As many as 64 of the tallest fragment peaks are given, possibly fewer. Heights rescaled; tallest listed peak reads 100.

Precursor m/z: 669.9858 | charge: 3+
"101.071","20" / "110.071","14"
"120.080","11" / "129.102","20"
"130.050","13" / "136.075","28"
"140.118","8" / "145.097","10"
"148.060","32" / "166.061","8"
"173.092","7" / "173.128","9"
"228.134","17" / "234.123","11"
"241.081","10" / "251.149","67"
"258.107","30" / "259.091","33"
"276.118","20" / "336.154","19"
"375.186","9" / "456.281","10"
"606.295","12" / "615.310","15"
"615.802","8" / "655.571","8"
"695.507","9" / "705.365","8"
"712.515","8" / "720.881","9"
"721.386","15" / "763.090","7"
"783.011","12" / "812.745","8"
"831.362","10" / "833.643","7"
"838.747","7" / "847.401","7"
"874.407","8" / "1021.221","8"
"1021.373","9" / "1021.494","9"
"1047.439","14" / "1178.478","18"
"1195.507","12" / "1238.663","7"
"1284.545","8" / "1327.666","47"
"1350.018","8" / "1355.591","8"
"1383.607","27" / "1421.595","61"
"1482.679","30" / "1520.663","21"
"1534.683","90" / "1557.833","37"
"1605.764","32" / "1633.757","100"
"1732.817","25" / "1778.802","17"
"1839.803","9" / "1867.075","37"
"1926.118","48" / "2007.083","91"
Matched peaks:
immonium Q 101.071
immonium H 110.071
y(1)-H2O 130.050
immonium Y 136.075
y(1) 148.060
internal-VQ 228.134
b(2) 251.149
y(2)-H2O 258.107
y(2)-NH3 259.091
y(2) 276.118
y(3) 375.186
internal-KDIV 456.281
b(8) 1047.439
b(9) 1178.478
b(11) 1421.595
b(12) 1534.683
a(13) 1605.764
b(13) 1633.757
b(14) 1732.817
ID: LHPEEYDYMKDIVVQE
Probability correct: 0.99
Other possibilities: none in contention
Mods: none | Elemental formula: C90H134N20O30S | Error: +3.0 ppm | Matched intensity: 47% | Protein match: Calumenin (CALU, Q3T0K1) | Location: 180-195

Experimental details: Organism of origin: Bos taurus. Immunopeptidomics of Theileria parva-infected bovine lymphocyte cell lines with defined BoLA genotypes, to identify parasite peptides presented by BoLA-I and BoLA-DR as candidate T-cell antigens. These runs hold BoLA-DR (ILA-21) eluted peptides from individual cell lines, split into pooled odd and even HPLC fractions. The peptides were not produced by a protease digestion step.